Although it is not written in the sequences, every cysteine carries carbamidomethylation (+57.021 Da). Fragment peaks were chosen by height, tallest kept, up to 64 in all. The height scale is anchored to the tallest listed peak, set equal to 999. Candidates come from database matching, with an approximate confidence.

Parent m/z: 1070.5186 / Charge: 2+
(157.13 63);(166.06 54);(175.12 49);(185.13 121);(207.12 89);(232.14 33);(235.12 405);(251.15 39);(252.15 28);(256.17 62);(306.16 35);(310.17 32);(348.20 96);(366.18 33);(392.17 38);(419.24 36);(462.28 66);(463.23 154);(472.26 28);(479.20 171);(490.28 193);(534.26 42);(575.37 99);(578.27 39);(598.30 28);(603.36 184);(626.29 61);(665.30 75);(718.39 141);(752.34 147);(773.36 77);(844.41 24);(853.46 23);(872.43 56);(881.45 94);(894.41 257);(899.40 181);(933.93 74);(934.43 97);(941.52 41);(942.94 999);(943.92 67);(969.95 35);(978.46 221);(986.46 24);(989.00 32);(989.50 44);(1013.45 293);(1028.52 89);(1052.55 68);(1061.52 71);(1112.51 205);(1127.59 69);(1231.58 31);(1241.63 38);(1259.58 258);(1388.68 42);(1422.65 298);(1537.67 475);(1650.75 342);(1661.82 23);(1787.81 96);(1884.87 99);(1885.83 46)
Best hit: ALAPHLDYFVNFSSVSCGR
ID confidence: near certain
Molecular formula: C96H142N26O28S
Theoretical neutral mass: 2139.0208 Da
Precursor mass error: +0.9 ppm
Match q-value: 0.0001
Residues the ladder does not order: A1-L2
Matched peaks: a2+ at 157.13 | y1+ at 175.12 | b2+ at 185.13 | int PH-CO at 207.12 | y2+ at 232.14 | int PH at 235.12 | int HL at 251.15 | b3+ at 256.17 | int APH at 306.16 | int PHL at 348.20 | int HLD at 366.18 | y3+ at 392.17 | int LAPH at 419.24 | a5+ at 462.28 | int PHLD at 463.23 | b5-H2O+ at 472.26 | y4+ at 479.20 | b5+ at 490.28 | a6+ at 575.37 | y5+ at 578.27 | b6+ at 603.36 | int PHLDY at 626.29 | y6+ at 665.30 | b7+ at 718.39 | y7+ at 752.34 | int PHLDYF at 773.36 | a8+ at 853.46 | b8+ at 881.45 | y15++ at 894.41 | y8+ at 899.40 | y16-H2O++ at 933.93 | y16-NH3++ at 934.43 | y16++ at 942.94 | y17-NH3++ at 969.95 | y17++ at 978.46 | y9+ at 1013.45 | b9+ at 1028.52 | prec-H2O++ at 1061.52 | y10+ at 1112.51 | b10+ at 1127.59 | b11+ at 1241.63 | y11+ at 1259.58 | y12+ at 1422.65 | y13+ at 1537.67 | y14+ at 1650.75 | b15+ at 1661.82 | y15+ at 1787.81 | y16+ at 1884.87

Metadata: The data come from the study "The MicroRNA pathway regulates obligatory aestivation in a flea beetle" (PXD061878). Sample species: Psylliodes chrysocephalus. Conditions of this sample: material: whole body, adult females (pool of 4). Digested with trypsin. Instrument and fragmentation method: Q Exactive, HCD.